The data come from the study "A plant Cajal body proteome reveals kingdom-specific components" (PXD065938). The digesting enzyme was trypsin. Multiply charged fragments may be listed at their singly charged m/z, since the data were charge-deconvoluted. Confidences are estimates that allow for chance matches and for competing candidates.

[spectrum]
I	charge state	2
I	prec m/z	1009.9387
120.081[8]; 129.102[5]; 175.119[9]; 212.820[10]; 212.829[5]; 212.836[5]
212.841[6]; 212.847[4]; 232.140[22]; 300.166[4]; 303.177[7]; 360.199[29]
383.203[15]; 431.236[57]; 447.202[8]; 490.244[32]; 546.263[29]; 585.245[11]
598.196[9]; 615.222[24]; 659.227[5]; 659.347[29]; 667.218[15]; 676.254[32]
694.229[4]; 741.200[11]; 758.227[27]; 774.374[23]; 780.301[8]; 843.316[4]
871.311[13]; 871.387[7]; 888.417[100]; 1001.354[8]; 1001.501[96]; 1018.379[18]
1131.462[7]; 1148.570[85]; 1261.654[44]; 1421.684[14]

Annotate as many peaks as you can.
120.081 is immonium F | 175.119 is y1 | 232.140 is y2 | 300.166 is b3 | 303.177 is y3 | 360.199 is y4 | 383.203 is b4-CH4SO | 431.236 is y5 | 447.202 is b4 | 546.263 is y6 | 598.196 is b5 | 659.347 is y7 | 694.229 is b6-CH4SO | 741.200 is b6-NH3 | 758.227 is b6 | 774.374 is y8 | 843.316 is a7 | 871.311 is b7 | 871.387 is y9-NH3 | 888.417 is y9 | 1001.354 is b8-NH3 | 1001.501 is y10 | 1018.379 is b8 | 1131.462 is b9 | 1148.570 is y11 | 1261.654 is y12 | 1421.684 is y13

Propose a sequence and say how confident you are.
KGNM(ox)C(triox)C(cam)LFINDLDAGAGR [high, 90%]

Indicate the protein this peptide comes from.
Ribulose bisphosphate carboxylase/oxygenase activase 1, chloroplastic (Q40460, Nicotiana tabacum), residues 223 to 240 (shared; other genes: 4).

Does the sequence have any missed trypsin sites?
1 in total, after K1.

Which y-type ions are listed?
y1, y2, y3, y4, y5, y6, y7, y8, y9, y10, y11, y12 and y13.

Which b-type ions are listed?
b3, b4, b5, b6, b7, b8 and b9.